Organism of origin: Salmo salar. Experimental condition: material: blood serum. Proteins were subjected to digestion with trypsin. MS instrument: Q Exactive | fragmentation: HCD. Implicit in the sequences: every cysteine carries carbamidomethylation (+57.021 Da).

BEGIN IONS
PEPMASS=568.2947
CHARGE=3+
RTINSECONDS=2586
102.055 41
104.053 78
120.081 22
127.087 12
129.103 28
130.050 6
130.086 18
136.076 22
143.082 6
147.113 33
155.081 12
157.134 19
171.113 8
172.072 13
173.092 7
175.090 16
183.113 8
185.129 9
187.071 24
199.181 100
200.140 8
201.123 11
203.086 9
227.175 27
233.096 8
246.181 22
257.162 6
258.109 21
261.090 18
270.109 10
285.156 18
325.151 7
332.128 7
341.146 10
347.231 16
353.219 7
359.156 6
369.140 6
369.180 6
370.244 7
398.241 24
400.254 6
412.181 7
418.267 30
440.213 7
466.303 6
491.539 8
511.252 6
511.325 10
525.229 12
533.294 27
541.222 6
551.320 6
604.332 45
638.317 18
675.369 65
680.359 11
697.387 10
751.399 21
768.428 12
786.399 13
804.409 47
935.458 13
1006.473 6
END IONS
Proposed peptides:
1) IIGNIGEAMEAADATVK (0.99)
Mods: none
Precursor error: +0.9 ppm
Matched intensity: 79%
Cleavages seen: 13 of 16
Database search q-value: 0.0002
Source protein: Apolipoprotein B-100 (LOC106571178, A0A1S3M854)
Location: 481-497
Organism: Salmo salar
Neutral mass: 1701.862 Da
Order taken from the database: G3-N4, G6-E7
Identified fragments: 102.055 immonium E, 104.053 immonium M, 129.103 y1-H2O, 130.086 y1-NH3, 143.082 int. AA, 147.113 y1, 155.081 int. AT-H2O, 171.113 int. IG, 172.072 int. GN, 173.092 int. AT, 175.090 int. AM-CO, 187.071 int. GE, 199.181 a2, 201.123 y4-NH3^2+, 203.086 int. AM, 227.175 b2, 233.096 int. ME-CO, 246.181 y2, 258.109 int. GEA, 261.090 int. ME, 285.156 int. IGN, 332.128 int. EAM, 347.231 y3, 359.156 int. ADAT, 370.244 a4, 398.241 b4, 400.254 y4-H2O, 418.267 y4, 511.325 b5, 533.294 y5, 551.320 b6-NH3, 604.332 y6, 675.369 y7, 680.359 b7-NH3, 697.387 b7, 751.399 b8-NH3, 768.428 b8, 786.399 y8-H2O, 804.409 y8, 935.458 y9